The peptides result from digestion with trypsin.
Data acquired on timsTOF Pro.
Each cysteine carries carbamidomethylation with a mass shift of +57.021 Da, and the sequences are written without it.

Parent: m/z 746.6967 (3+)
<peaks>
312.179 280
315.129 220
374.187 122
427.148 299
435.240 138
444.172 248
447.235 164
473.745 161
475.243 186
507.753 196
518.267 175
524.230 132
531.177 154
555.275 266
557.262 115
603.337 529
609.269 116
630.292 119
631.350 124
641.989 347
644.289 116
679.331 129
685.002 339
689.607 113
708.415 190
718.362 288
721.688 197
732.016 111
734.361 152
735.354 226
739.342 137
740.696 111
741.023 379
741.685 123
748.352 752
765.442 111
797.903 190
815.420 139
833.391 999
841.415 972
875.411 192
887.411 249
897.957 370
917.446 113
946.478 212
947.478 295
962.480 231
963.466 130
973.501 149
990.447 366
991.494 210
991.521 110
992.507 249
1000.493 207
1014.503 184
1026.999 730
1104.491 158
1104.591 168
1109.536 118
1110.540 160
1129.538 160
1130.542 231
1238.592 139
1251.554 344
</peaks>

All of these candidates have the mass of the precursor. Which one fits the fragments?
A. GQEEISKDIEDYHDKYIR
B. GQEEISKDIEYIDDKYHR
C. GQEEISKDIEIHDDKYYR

Result: B, GQEEISKDIEYIDDKYHR.

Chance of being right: 0.99
Ion assignments: 312.179 (y2), 315.129 (b3), 427.148 (b4-17), 444.172 (b4), 473.745 (y7^2+), 475.243 (y3), 555.275 (y8^2+), 557.262 (b5), 603.337 (y4), 641.989 (y15^3+), 644.289 (b6), 685.002 (y16^3+), 718.362 (y5), 740.696 (precursor-18^3+), 741.023 (precursor-17^3+), 797.903 (y12^2+), 833.391 (y6), 841.415 (y13^2+), 887.411 (b8), 897.957 (y14^2+), 946.478 (y7), 962.480 (y15^2+), 1000.493 (b9), 1026.999 (y16^2+), 1109.536 (y8), 1110.540 (y8 iso1), 1129.538 (b10), 1238.592 (y9)